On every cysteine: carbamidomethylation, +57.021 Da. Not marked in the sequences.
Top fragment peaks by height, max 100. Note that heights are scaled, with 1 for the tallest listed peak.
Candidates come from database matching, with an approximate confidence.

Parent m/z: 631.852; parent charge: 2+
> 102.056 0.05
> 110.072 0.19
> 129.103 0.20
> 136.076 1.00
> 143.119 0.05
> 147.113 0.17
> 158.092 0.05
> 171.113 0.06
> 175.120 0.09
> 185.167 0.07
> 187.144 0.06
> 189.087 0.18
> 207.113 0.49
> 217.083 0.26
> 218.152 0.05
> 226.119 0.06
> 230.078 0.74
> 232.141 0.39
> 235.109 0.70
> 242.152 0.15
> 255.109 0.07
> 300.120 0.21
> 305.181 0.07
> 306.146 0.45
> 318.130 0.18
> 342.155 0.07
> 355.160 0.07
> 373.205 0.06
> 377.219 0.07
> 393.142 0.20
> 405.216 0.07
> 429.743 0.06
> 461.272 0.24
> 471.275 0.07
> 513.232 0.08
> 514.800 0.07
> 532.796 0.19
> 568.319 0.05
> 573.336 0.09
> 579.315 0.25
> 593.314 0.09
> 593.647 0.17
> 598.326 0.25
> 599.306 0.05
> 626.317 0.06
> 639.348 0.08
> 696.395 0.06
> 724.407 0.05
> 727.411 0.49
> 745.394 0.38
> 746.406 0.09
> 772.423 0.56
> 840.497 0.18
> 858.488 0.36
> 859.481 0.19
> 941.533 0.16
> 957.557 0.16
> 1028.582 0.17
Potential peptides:
  YAAVIFHGVSAK (prob. 99%)
PTMs: none
Calculated mass: 1261.6819 Da
Backbone bonds with an ion: 9 of 11
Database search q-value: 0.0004
Protein match: Large ribosomal subunit protein eL32 (rpl32, Q55AB5)
Taxon: Dictyostelium discoideum
Observed mass: 1261.689 Da
Fragment matches:
  110.07 imm. H
  129.10 y1-H2O+
  136.08 imm. Y
  143.12 int AV-CO
  147.11 y1+
  171.11 int AV
  207.11 a2+
  218.15 y2+
  235.11 b2+
  242.15 int AAV
  305.18 y3+
  306.15 b3+
  342.16 int FHG
  373.21 y7++
  377.22 a4+
  405.22 b4+
  429.74 y8++
  461.27 y5+
  514.80 y10++
  598.33 y6+
  745.39 y7+
  858.49 y8+
  957.56 y9+
  1028.58 y10+

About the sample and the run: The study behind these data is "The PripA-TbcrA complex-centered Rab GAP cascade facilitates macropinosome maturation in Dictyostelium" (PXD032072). The sample comes from Dictyostelium discoideum. The study identifies the PripA-TbcrA complex acting as a Rab GAP cascade during macropinosome maturation in Dictyostelium. Proteins bound to PripA-GFP were pulled down with anti-GFP beads, separated by SDS-PAGE, and each lane was cut into three slices for LC-MS/MS. Proteins were digested with trypsin. MS/MS on Q Exactive, fragmentation by HCD.